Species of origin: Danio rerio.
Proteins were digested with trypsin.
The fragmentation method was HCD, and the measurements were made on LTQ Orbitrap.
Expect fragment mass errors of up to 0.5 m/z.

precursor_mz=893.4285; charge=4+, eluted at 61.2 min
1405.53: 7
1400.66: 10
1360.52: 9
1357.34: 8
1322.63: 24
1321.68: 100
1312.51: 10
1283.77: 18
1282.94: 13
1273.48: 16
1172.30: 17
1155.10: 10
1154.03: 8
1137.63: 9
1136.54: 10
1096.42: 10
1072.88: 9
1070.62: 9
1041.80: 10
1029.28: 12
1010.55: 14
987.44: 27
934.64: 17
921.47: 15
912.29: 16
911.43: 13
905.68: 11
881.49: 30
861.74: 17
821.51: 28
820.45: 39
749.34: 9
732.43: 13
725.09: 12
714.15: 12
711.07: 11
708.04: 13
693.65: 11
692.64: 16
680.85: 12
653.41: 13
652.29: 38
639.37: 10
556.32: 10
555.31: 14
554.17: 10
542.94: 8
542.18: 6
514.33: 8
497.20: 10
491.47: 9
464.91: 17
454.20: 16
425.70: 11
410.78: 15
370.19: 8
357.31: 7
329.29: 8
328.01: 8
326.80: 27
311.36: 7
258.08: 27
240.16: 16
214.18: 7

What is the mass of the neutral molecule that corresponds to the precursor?
The calculation (m/z − 1.00728) × 4 returns 3569.685 Da.

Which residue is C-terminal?
It is arginine (R).

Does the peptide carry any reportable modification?
Yes, report carbamidomethylation on C21.

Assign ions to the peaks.
555.31 -> y5, 652.29 -> y6, 820.45 -> y8, 410.78 -> y8(2+), 921.47 -> y9, 542.94 -> y10(2+), 1029.28 -> y18(2+), 1172.30 -> y21(2+), 1321.68 -> y24(2+), 881.49 -> y24(3+), 1357.34 -> y25(2+), 1400.66 -> y26(2+), 1010.55 -> y29(3+), 258.08 -> b3, 357.31 -> b4, 542.18 -> b6, 240.16 -> b3-H2O, 454.20 -> b5-NH3, 911.43 -> b11-H2O, 653.41 -> y6 iso1

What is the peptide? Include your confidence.
VSAVNAAGTSAPSDASQYAHC[+57.0215]KDPTYTPAPPSVPR [firm, 99%]

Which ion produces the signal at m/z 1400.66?
Peak at m/z 1400.66, assigned y26(2+): the last 26 residues (SAPSDASQYAHCKDPTYTPAPPSVPR), charge 2+.

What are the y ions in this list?
y5, y6, y8, y9, y10, y18, y21, y24, y25, y26 and y29.

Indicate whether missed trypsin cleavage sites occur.
Yes: after K22 (1 in all).

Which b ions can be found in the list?
b3, b4 and b6.